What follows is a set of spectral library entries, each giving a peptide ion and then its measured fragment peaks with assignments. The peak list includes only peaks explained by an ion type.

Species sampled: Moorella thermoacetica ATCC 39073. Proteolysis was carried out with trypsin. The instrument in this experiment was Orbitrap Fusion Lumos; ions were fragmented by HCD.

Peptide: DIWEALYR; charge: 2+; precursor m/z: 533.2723
136.076 7 Y immonium
157.134 5 internal AL-CO
158.093 3 y1-NH3
159.092 45 W immonium
175.119 18 y1
185.128 3 internal AL
201.124 81 a2
229.118 7 b2
288.136 4 internal WE-CO
316.128 8 internal WE
321.157 4 y2-NH3
338.183 12 y2
410.703 26 y6-NH3++
415.196 3 b3
419.216 3 y6++
451.266 17 y3
522.304 54 y4
544.242 3 b4
633.338 9 y5-H2O
651.348 62 y5
837.427 100 y6
Confidence: very strong

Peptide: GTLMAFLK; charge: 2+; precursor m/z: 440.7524
120.081 15 F immonium
129.102 41 y1-H2O
130.087 15 y1-NH3
131.082 31 a2
141.066 9 b2-H2O
147.113 26 y1
159.076 22 b2
242.186 6 y2-H2O
254.150 30 b3-H2O
260.197 37 y2
316.169 18 internal LMA
332.197 6 internal AFL
350.153 38 internal MAF
407.265 26 y3
431.745 7 prec-H2O++
463.236 13 internal LMAF
478.303 65 y4
609.343 100 y5
722.428 60 y6
Confidence: very strong

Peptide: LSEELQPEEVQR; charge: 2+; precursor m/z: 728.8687
173.130 5 a2
175.119 11 y1
183.115 5 b2-H2O
189.088 2 internal SE-CO
199.073 4 internal SE-H2O
201.124 6 b2
217.082 6 internal SE
241.083 2 internal EE-H2O
242.152 4 internal LQ
259.093 7 internal EE
303.180 3 y2
312.156 8 b3-H2O
328.117 3 internal SEE-H2O
330.167 2 b3
339.206 4 internal LQP
346.126 12 internal SEE
353.184 3 internal ELQ-H2O
371.195 2 internal ELQ
372.180 2 internal EEL
402.246 6 y3
431.213 2 a4
441.199 6 b4-H2O
459.209 12 b4
531.288 6 y4
554.286 3 b5-H2O
572.300 3 b5
660.338 2 y5
700.349 4 b6
740.366 4 y6-NH3
757.385 100 y6
867.434 6 y7-H2O
868.416 13 y7-NH3
885.442 23 y7
998.527 17 y8
1127.568 9 y9
1256.613 5 y10
1343.653 4 y11
Confidence: very strong

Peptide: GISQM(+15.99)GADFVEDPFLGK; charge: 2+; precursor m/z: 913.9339
120.081 61 F immonium
129.102 27 y1-H2O
130.087 23 y1-NH3
143.118 31 a2
147.113 44 y1
171.113 17 b2
204.134 37 y2
317.219 34 y3
561.341 100 y5
676.367 14 y6
805.412 13 y7
904.478 11 y8
1166.575 12 y10
1294.633 11 y12
Confidence: very strong

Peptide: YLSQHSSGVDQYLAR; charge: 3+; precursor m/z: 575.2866
110.072 28 H immonium
136.076 100 Y immonium
175.119 41 y1
201.124 14 internal LS
225.099 7 internal HS
244.093 9 internal DQ
246.156 13 y2
249.160 46 a2
277.156 9 b2
335.148 8 internal SQH-H2O
353.157 8 internal SQH
359.240 18 y3
522.302 30 y4
607.802 8 y11-H2O++
616.806 15 y11++
633.330 17 y5-NH3
650.364 26 y5
765.389 27 y6
860.399 9 b8
921.480 12 y8
1008.509 15 y9
1095.544 22 y10
Confidence: very strong